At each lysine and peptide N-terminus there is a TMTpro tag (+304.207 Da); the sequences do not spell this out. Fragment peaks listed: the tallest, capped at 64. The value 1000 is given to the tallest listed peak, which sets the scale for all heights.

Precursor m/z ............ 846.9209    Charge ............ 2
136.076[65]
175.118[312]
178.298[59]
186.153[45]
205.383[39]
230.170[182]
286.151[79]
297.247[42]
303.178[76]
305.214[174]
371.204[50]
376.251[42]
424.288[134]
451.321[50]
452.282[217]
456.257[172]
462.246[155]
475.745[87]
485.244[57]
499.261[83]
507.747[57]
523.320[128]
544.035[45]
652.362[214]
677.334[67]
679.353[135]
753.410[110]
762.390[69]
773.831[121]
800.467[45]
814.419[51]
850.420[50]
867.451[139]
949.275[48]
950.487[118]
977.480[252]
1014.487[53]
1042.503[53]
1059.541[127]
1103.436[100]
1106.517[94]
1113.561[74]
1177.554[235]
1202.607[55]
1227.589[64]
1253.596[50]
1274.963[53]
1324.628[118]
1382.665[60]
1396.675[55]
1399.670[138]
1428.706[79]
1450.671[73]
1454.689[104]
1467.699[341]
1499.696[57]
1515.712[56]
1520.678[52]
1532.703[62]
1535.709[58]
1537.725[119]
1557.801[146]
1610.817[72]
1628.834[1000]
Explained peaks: 175.118: y1 | 303.178: y2 | 679.353: y5 | 452.282: b1 | 523.320: b2 | 652.362: b3 | 753.410: b4 | 867.451: b5 | 1014.487: b6 | 1177.554: b7 | 286.151: y2-NH3 | 499.261: y4-NH3 | 762.390: y6-CH4SO | 977.480: y8-CH4SO | 1106.517: y9-CH4SO | 850.420: b5-NH3 | 950.487: b6-CH4SO | 1113.561: b7-CH4SO | 1227.589: b8-CH4SO | 424.288: a1 | 136.076: immonium Y | 305.214: tag ion
Proposed peptide: FAETNM[+15.9949]YNVQR (99%)
Elemental formula: C67[13C]7H114N18[15N]2O23S; Theoretical neutral mass: 1691.8262 Da; Explained intensity: 39%; Taxon: Mus musculus; Order not fixed by the main ion series: N8-V9

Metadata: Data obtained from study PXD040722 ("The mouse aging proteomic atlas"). In terms of species, the sample is from Mus musculus. Conditions of this sample: strain: C57BL/6J; genotype: wild type; mixed in run: ages 6, 15, 24 and 30 months. Protease: trypsin. Acquisition was done on Orbitrap Fusion Lumos.